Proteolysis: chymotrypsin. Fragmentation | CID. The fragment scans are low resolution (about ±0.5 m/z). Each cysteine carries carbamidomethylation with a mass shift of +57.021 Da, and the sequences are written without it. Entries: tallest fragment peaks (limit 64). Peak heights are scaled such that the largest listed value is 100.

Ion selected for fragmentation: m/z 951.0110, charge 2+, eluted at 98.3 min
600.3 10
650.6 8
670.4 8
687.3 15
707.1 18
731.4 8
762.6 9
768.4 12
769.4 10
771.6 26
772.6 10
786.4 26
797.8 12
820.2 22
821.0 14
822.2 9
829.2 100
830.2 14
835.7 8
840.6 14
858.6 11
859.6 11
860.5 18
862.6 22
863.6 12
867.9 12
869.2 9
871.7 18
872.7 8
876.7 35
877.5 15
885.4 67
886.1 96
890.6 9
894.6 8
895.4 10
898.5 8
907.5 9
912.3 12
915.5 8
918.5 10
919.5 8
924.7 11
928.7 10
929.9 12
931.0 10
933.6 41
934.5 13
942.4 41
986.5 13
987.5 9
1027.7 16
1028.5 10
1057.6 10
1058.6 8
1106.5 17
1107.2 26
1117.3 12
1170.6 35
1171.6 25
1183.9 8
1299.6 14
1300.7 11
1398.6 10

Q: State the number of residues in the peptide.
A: It has 16 residues.

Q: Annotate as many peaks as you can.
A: 731.4: y6 | 915.5: y8 | 1398.6: y12 | 858.6: b7 | 986.5: b8 | 1057.6: b9 | 1170.6: b10 | 1299.6: b11 | 829.2: b14^2 | 885.4: b15^2 | 600.3: b5-17 | 840.6: b7-18 | 942.4: parent-18^2 | 987.5: b8 isotope | 1058.6: b9 isotope | 1171.6: b10 isotope | 1300.7: b11 isotope

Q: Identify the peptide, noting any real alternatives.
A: HLDHNKIQAIELEDLL
Confidence in the match: near certain
Alternative assignments: none in contention

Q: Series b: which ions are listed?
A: b7, b8, b9, b10, b11, b14 and b15.

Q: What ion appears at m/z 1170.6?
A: The annotation at m/z 1170.6 is b10, which stands for the first 10 residues (HLDHNKIQAI), charge 1+.

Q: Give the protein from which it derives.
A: Biglycan (BGN, P21810), residues 235 to 250.